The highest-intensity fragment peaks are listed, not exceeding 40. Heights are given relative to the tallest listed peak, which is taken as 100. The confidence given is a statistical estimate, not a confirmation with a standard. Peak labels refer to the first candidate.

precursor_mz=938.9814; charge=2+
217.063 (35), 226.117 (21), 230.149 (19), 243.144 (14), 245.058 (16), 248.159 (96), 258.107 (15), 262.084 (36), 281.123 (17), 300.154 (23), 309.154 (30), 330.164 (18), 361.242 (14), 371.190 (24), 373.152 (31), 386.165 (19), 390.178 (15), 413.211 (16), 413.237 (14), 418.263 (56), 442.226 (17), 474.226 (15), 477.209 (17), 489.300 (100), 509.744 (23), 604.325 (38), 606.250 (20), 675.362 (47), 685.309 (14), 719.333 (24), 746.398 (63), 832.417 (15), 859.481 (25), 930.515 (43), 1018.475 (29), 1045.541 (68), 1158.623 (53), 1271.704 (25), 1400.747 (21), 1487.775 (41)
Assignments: 248.159 -> y2, 361.242 -> y3, 418.263 -> y4, 489.300 -> y5, 604.325 -> y6, 675.362 -> y7, 746.398 -> y8, 859.481 -> y9, 930.515 -> y10, 1045.541 -> y11, 1158.623 -> y12, 1271.704 -> y13, 1400.747 -> y14, 1487.775 -> y15, 262.084 -> b2, 390.178 -> b3, 477.209 -> b4, 606.250 -> b5, 719.333 -> b6, 832.417 -> b7, 1018.475 -> b9, 509.744 -> b9^2+, 230.149 -> y2-H2O, 245.058 -> b2-NH3, 373.152 -> b3-NH3, 413.211 -> b4-CH4SO, 243.144 -> internal NK, 258.107 -> internal AAD, 300.154 -> internal IDA, 330.164 -> internal SEL, 371.190 -> internal DAIA, 413.237 -> internal LIDA
Candidates, best first:
* M(+15.99)NKSELIDAIAADAGITK, 99%
Monoisotopic mass: 1875.9612 Da
Precursor mass error: -6.9 ppm
Share of listed intensity explained: 86%
From protein: Histone family protein DNA-binding protein (Fjoh_0139, A5FNN8)
Protein's organism: Flavobacterium johnsoniae
Precursor neutral mass: 1875.948 Da

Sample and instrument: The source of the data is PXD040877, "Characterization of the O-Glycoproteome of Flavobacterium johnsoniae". Taxonomy: Flavobacterium johnsoniae UW101. The peptides result from digestion with trypsin. The peptides were measured on Orbitrap Fusion Lumos.